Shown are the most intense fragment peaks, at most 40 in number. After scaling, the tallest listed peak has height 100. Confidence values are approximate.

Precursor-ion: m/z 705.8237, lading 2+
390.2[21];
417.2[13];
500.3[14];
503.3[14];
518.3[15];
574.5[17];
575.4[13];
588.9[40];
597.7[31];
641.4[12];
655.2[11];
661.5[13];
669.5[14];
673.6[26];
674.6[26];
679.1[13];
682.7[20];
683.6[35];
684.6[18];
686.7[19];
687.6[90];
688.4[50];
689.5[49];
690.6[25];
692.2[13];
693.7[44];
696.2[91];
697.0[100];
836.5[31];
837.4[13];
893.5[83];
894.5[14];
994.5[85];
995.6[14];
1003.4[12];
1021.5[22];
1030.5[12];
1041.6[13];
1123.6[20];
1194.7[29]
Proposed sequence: SEAETGFDALNEK 99%
PTMs: none
Share of listed intensity explained: 51%
Organism: Clostridioides difficile
Neutral mass: 1409.633 Da
Fragment assignments: 390.2 (y3) | 417.2 (b4) | 500.3 (b5-H2O) | 503.3 (y4) | 518.3 (b5) | 574.5 (y5) | 597.7 (y11 2+) | 689.5 (y6) | 690.6 (y6 isotope) | 697.0 (precursor-H2O 2+) | 836.5 (y7) | 893.5 (y8) | 894.5 (y8 isotope) | 994.5 (y9) | 995.6 (y9 isotope) | 1003.4 (b10-H2O) | 1021.5 (b10) | 1123.6 (y10) | 1194.7 (y11)

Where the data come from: Sample: Clostridioides difficile 630. Experimental condition: strain: 630Δerm; material: cells; extract: cytosolic protein fraction; medium: brain heart infusion (BHI) complex medium; time: early stationary phase; internal standard: 15N-labelled cells grown on 15N-CDCM. The enzyme used for digestion was trypsin. MS2 spectra: CID, acquired on LTQ Orbitrap Velos. MS2 resolution: low (0.5 m/z tolerance).